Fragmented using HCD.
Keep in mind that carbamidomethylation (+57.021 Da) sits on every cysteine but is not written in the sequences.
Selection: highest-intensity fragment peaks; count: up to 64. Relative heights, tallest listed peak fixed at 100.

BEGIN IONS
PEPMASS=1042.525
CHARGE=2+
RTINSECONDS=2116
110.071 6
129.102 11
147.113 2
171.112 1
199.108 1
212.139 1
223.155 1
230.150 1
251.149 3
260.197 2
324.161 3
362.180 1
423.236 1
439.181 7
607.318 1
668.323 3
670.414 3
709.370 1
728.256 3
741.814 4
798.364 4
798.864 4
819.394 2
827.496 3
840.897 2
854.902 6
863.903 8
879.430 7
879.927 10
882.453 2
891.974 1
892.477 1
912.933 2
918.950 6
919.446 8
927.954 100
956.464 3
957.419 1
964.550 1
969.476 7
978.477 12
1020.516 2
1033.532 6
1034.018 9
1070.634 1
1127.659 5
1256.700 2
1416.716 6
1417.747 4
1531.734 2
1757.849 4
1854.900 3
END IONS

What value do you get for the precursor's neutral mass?
Neutral mass: 2083.035 Da; formula: (m/z − 1.00728) × 2.

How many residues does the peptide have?
The peptide has 18 residues.

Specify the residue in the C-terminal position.
Lysine (K)

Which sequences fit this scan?
1. KTPPEDCEGPFRPAEILK, 99%

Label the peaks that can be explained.
129.102 (y1-H2O); 147.113 (y1); 171.112 (internal TP-CO); 199.108 (internal TP); 212.139 (b2-H2O); 230.150 (b2); 260.197 (y2); 439.181 (internal PPED); 668.323 (b6); 670.414 (y6); 728.256 (internal PPEDCE); 879.430 (y15++); 879.927 (y15++ isotope); 912.933 (b16++); 918.950 (y16-H2O++); 919.446 (y16-NH3++); 927.954 (y16++); 969.476 (b17++); 978.477 (y17++); 1033.532 (p-H2O++); 1034.018 (p-NH3++); 1070.634 (y9); 1127.659 (y10); 1256.700 (y11); 1416.716 (y12); 1757.849 (y15); 1854.900 (y16)

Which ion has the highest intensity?
m/z 927.954 represents y16++, namely the last 16 residues (PPEDCEGPFRPAEILK), charge 2+.

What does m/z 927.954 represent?
m/z 927.954 is y16++: the last 16 residues (PPEDCEGPFRPAEILK), charge 2+.

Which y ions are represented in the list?
y1, y2, y6, y9, y10, y11, y12, y15, y16 and y17.

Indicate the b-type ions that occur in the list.
b2, b6, b16 and b17.